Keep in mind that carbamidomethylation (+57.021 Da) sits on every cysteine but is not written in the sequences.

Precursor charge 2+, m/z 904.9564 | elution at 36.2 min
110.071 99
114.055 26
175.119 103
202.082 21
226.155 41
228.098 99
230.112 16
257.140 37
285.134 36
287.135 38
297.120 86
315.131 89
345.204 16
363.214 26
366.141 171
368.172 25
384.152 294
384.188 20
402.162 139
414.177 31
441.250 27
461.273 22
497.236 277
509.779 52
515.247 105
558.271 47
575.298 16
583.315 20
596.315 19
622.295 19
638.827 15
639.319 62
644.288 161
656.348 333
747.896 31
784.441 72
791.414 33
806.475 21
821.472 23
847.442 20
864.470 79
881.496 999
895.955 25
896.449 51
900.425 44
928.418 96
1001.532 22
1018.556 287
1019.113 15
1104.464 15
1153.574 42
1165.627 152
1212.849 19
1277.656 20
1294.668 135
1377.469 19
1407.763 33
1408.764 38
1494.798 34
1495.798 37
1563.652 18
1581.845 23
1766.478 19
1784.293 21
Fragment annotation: 110.071 immonium H | 114.055 b1 | 175.119 y1 | 202.082 internal-NS | 226.155 internal-PK | 228.098 b2 | 257.140 internal-FH-CO | 285.134 internal-FH | 287.135 a3 | 297.120 b3-H2O | 315.131 b3 | 363.214 internal-HPK | 384.152 b4-H2O | 402.162 b4 | 414.177 internal-EFH | 441.250 y7++ | 497.236 b5-H2O | 509.779 y8++ | 515.247 b5 | 583.315 y9++ | 638.827 y10-H2O++ | 639.319 y5-NH3 | 644.288 b6 | 656.348 y5 | 747.896 y12++ | 784.441 y6 | 791.414 y13++ | 864.470 y7-NH3 | 881.496 y7 | 895.955 prec-H2O++ | 896.449 prec-NH3++ | 900.425 a8 | 928.418 b8 | 1001.532 y8-NH3 | 1018.556 y8 | 1153.574 b10 | 1165.627 y9 | 1294.668 y10 | 1407.763 y11 | 1408.764 y11 isotope
Shortlist:
1) (+42.01)-ANSSIEFHPKPQQQR, 99%
Formula: C78H121N25O25
Precursor mass error: +0.9 ppm
Explained intensity: 87%
Backbone bonds with an ion: 11 of 14

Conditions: The analysed material came from Homo sapiens. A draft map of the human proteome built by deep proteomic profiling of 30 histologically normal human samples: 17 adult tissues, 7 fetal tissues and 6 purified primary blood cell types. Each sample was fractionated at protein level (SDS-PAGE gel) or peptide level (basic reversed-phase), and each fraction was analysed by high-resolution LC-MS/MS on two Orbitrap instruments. Experimental condition: clinical group: histologically normal; time: adult; material: frontal cortex; extract: basic reversed-phase peptide fractionation; method: basic reversed-phase fractionation, LTQ Orbitrap Elite; fraction: 02. Peptides were fragmented with HCD.